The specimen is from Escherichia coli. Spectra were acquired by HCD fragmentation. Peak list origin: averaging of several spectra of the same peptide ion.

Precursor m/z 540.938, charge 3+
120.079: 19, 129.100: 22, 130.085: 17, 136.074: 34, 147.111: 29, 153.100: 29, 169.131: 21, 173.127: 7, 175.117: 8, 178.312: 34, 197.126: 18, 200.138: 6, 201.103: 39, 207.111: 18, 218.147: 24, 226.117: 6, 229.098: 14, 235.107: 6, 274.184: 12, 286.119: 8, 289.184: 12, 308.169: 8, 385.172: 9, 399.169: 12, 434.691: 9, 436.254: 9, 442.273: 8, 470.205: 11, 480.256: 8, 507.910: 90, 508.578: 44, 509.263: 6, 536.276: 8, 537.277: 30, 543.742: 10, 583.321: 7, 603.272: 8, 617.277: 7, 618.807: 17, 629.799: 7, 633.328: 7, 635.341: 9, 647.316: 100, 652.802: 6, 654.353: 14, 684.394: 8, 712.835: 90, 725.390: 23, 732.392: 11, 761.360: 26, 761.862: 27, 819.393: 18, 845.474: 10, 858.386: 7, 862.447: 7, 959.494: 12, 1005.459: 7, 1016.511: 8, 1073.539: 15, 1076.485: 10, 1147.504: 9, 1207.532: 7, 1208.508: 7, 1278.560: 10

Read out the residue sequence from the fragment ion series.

The precursor at m/z 540.938 with charge 3+ has a neutral mass of 1619.792 Da.

y ladder as read from the C-terminus, with water plus a proton (19.018) as the base:
y1 147.111: +128.093 = K
y2 218.147: +71.036 = A
y3 289.184: +71.037 = A
y4 436.254: +147.070 = F
y5 583.321: +147.067 = F
y6 654.353: +71.032 = A
y7 725.390: +71.037 = A
y8 862.447: +137.057 = H
y9 959.494: +97.047 = P
y10 1016.511: +57.017 = G
y11 1073.539: +57.028 = G
How far from the last y ion to MH+? 547.26 = residues not identified by this step

Reading, N- to C-terminus: [547.26 Da]GGPHAAFFAAK (unresolved stretches are given as masses).

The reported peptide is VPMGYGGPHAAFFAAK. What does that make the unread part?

The gap of 547.26 is VPMGY, calculated 547.246.
Total: 1619.792 Da calculated, 1619.792 Da from the precursor.

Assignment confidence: near certain, 99%
Ion assignments: 147.111 is y1; 218.147 is y2; 289.184 is y3; 436.254 is y4; 583.321 is y5; 654.353 is y6; 725.390 is y7; 862.447 is y8; 959.494 is y9; 480.256 is y9^2; 1016.511 is y10; 1073.539 is y11; 537.277 is y11^2; 618.807 is y12^2; 647.316 is y13^2; 712.835 is y14^2; 761.360 is y15^2; 507.910 is y15^3; 197.126 is b2; 129.100 is y1-H2O; 130.085 is y1-NH3; 200.138 is y2-H2O; 169.131 is a2; 201.103 is internal-PM-CO; 229.098 is internal-PM; 286.119 is internal-PMG; 120.079 is immonium F; 136.074 is immonium Y; 761.862 is y15^2 M+1